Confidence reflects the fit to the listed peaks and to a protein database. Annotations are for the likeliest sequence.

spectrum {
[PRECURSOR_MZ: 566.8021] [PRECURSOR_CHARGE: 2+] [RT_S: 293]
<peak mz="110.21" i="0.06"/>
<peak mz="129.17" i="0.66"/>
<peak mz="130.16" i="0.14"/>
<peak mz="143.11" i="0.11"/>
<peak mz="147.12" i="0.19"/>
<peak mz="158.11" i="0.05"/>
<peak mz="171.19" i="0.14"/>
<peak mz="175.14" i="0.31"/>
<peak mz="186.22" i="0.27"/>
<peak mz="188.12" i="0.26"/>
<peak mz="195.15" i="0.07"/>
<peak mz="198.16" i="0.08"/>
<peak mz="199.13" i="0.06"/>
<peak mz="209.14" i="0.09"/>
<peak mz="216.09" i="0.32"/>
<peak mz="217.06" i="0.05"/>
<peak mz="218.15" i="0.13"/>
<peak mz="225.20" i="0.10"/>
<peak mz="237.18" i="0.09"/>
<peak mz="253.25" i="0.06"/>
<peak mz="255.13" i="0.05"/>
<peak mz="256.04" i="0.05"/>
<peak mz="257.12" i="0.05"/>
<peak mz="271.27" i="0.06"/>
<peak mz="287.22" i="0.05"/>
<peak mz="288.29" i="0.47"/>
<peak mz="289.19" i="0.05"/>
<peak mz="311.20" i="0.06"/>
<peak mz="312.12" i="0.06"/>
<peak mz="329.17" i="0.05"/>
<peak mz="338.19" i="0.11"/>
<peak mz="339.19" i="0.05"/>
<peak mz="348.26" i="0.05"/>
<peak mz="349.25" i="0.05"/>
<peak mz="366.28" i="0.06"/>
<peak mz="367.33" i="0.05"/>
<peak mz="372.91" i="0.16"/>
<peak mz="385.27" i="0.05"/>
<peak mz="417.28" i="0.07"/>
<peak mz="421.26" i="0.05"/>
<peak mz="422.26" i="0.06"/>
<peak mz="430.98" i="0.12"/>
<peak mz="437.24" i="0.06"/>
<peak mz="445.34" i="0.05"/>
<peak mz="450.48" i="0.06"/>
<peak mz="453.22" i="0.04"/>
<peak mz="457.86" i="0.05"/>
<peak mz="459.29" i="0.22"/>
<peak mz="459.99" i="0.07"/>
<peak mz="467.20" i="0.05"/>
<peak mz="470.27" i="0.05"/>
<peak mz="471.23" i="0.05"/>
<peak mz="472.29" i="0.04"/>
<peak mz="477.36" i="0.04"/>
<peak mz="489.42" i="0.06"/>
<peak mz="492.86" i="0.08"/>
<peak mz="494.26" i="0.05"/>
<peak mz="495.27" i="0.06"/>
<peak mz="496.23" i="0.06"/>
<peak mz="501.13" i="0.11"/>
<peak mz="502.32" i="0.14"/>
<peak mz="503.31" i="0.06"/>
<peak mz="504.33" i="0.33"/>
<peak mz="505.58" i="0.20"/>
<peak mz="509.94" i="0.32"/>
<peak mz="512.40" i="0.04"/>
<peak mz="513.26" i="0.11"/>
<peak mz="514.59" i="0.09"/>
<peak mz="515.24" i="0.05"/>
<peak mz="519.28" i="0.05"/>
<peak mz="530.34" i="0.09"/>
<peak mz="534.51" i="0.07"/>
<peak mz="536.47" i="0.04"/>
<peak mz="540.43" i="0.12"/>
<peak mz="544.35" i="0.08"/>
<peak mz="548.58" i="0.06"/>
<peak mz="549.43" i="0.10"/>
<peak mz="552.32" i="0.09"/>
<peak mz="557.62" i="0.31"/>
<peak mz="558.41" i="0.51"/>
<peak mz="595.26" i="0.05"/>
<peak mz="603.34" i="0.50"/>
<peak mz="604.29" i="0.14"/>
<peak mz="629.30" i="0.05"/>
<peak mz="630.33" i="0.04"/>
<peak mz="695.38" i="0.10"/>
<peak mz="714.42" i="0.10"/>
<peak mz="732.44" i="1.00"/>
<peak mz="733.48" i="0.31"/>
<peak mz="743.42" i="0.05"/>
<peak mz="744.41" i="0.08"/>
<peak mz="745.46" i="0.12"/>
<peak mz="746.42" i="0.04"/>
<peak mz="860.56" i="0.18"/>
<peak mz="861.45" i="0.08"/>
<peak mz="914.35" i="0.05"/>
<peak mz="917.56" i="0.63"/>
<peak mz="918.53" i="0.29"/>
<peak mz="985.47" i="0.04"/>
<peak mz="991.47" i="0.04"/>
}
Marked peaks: 175.14: y1, 288.29: y2, 417.28: y3, 504.33: y4, 603.34: y5, 732.44: y6, 860.56: y7, 430.98: y7^2, 917.56: y8, 459.29: y8^2, 509.94: y9^2, 216.09: b2, 530.34: b5, 629.30: b6, 158.11: y1-NH3, 271.27: y2-NH3, 714.42: y6-H2O, 198.16: b2-H2O, 255.13: b3-H2O, 513.26: b5-NH3, 188.12: a2, 502.32: a5, 557.62: parent-H2O^2, 604.29: y5+i, 733.48: y6+i, 861.45: y7+i, 918.53: y8+i
Leading candidate: NTGKEVSEIR
Estimated probability: 99%
Other candidates: none found
Formula: C46H81N15O18 | Calculated monoisotopic mass: 1131.5884 Da | Mass error: +1.1 ppm | Share of listed intensity explained: 50% | Bonds covered: 9 of 9 | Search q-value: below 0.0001 | Neutral mass: 1131.590 Da

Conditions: Source organism: Escherichia coli. Overnight Mueller-Hinton II broth cultures pelleted; lysis in deoxycholate buffer with heat and sonication, reduction, alkylation, acetone precipitation, trypsin digestion; nano-LC C18 90-min gradient, Orbitrap Fusion Lumos DDA, HCD with ion trap MS/MS. The sample: material: cell pellet; medium: Mueller-Hinton II broth; time: overnight culture. Protein digestion was performed with trypsin. Spectra from Orbitrap Fusion Lumos, fragmentation method HCD. Fragments were measured at unit resolution, so match them within 0.5 m/z.